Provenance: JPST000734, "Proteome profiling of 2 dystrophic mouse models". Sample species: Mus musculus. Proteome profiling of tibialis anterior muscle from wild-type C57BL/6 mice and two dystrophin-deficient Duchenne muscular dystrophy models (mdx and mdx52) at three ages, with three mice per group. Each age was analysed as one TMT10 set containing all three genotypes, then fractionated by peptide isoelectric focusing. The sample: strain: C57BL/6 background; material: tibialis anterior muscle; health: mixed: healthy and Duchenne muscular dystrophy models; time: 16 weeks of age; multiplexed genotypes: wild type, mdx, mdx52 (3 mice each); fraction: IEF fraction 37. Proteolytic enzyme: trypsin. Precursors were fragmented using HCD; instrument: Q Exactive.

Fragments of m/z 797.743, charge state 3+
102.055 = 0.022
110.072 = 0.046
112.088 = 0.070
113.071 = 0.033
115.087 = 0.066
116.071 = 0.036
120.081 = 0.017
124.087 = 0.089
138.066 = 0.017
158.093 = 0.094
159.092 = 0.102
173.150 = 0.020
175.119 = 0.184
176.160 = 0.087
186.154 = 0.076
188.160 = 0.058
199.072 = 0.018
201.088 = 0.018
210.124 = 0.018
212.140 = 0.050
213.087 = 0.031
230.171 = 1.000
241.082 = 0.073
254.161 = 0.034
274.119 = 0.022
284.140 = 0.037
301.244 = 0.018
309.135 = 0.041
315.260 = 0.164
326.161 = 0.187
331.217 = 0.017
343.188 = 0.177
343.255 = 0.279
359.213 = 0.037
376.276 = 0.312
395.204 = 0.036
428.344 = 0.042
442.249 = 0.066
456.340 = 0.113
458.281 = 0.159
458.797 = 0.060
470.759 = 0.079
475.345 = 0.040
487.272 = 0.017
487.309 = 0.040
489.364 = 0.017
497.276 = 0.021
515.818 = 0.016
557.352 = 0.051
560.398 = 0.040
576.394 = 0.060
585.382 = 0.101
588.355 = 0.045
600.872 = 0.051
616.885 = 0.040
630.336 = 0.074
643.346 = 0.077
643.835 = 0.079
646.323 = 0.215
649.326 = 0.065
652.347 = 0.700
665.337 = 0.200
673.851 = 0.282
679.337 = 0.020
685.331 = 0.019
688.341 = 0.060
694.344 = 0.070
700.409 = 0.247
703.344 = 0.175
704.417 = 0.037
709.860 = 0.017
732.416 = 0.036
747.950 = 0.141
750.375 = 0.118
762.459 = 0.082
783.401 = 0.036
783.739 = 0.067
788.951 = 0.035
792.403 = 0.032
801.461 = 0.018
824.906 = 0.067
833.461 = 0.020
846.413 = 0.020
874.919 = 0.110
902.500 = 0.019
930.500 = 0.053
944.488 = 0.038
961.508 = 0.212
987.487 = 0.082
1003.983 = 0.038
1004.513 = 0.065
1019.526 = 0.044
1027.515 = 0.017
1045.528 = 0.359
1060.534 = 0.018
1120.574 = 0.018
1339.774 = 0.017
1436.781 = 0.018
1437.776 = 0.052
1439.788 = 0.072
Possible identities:
* [TMT6plex]-LIEDTEDWRPR[Deamidated]TGTTQSR: medium
* [TMT6plex]-LIEDTEDWRPRTGTTQ[Deamidated]SR: very low
These differ only in where the modification sits.
Protein: PDZ and LIM domain protein 5 (Pdlim5, Q8CI51); Precursor neutral mass: 2390.207 Da
Explained peaks (first sequence): imm(E) at 102.06, imm(R-NH3) at 112.09, y1-NH3 at 158.09, imm(W) at 159.09, y1 at 175.12, intact tag at 230.17, a1 at 315.26, b1 at 343.26, a2 at 428.34, b2 at 456.34, b3 at 585.38, y6 at 649.33, y11-NH3++ at 665.34, y11++ at 673.85, b4 at 700.41, y7 at 750.38, b5 at 801.46, y14++ at 846.41, a6 at 902.50, b6 at 930.50, y9-NH3 at 987.49, y9 at 1004.51, b7-H2O at 1027.52, b7 at 1045.53